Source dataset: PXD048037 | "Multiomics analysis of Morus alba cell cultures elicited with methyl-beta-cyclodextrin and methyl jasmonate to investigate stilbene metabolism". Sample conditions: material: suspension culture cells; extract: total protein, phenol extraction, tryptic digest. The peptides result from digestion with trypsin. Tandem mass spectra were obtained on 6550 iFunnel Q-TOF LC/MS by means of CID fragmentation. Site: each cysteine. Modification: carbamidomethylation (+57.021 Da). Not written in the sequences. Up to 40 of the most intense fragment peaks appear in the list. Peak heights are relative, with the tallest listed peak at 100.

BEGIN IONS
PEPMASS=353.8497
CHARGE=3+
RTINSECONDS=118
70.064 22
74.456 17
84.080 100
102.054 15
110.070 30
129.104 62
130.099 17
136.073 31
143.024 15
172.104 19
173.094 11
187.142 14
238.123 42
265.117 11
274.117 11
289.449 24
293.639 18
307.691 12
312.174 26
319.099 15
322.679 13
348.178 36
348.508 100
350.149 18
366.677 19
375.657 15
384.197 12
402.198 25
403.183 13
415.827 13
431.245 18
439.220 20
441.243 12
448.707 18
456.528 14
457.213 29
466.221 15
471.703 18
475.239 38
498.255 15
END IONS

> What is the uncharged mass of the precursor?
1058.527 Da, found by subtracting 1.00728 from the m/z and multiplying the difference by 3.

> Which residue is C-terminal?
The residue is arginine (R).

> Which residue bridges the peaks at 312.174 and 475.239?
Difference 163.065, in line with tyrosine (Y) (residue mass 163.063).

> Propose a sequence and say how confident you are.
KQAEQYHR, probability 0.98

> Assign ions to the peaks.
y2 (312.174), y3 (475.239), y3++ (238.123), y5++ (366.677), y6++ (402.198), y7++ (466.221), y4-NH3++ (293.639), y7-H2O++ (457.213), prec-NH3+++ (348.178), imm. K-NH3 (84.080), imm. E (102.054), imm. H (110.070)

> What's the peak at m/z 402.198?
The ion observed at m/z 402.198 is y6++. It represents the last 6 residues (AEQYHR), charge 2+.

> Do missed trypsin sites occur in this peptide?
1, after K1.